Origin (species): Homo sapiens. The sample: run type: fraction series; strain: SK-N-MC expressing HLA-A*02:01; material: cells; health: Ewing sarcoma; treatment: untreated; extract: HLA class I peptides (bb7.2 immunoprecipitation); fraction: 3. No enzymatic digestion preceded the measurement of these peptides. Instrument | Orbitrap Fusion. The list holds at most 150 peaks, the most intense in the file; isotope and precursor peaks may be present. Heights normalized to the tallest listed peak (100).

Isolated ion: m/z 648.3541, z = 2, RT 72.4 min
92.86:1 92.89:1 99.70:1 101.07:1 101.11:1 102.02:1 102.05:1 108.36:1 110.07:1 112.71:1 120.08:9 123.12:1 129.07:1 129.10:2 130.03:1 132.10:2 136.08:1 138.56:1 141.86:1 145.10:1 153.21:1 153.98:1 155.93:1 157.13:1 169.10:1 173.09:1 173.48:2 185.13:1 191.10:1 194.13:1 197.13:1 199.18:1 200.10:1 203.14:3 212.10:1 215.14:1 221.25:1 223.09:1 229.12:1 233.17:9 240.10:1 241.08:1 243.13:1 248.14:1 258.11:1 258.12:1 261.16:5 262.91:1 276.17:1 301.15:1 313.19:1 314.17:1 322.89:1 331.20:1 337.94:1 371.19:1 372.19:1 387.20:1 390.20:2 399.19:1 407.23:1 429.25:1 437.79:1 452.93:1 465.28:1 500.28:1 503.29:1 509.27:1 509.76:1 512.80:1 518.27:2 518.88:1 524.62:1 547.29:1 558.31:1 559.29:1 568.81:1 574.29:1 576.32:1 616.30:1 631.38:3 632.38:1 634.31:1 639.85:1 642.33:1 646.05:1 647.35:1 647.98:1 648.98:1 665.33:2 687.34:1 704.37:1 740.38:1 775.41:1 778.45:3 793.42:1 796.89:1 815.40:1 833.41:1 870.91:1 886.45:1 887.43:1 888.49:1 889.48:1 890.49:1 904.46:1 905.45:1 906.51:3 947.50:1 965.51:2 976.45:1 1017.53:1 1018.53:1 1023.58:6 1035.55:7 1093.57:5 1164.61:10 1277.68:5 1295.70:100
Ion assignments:
1295.70  precursor
1164.61  b10
233.17  a2
120.08  immonium F
1035.55  y9
1093.57  b9
261.16  b2
631.38  y6
778.45  y7
906.51  y8
203.14  y2
965.51  b8
132.10  y1
665.33  b5
390.20  b3
101.07  immonium Q
547.29  b9^2+
1017.53  y9-H2O
889.48  y8-NH3
574.29  b10-NH3^2+
793.42  b6
331.20  y3
775.41  b6-H2O
371.19  int LEQ
509.27  y9-H2O^2+
888.49  y8-H2O
947.50  b8-H2O
429.25  int KTAQ
1018.53  y9-H2O isotope
185.13  y2-H2O
314.17  y3-NH3
301.15  int TAQ
313.19  y3-H2O
372.19  b3-H2O
509.76  y9-NH3^2+
102.05  immonium E
101.11  immonium K
632.38  y6 isotope
Best hit: FLEQFKTAQAL [high]
Molecular formula: C61H94N14O17 | Theoretical neutral mass: 1294.6921 Da | Matched intensity: 77% | Measured neutral mass: 1294.694 Da | Residues whose order the peaks leave open: F1-L2, T7-A8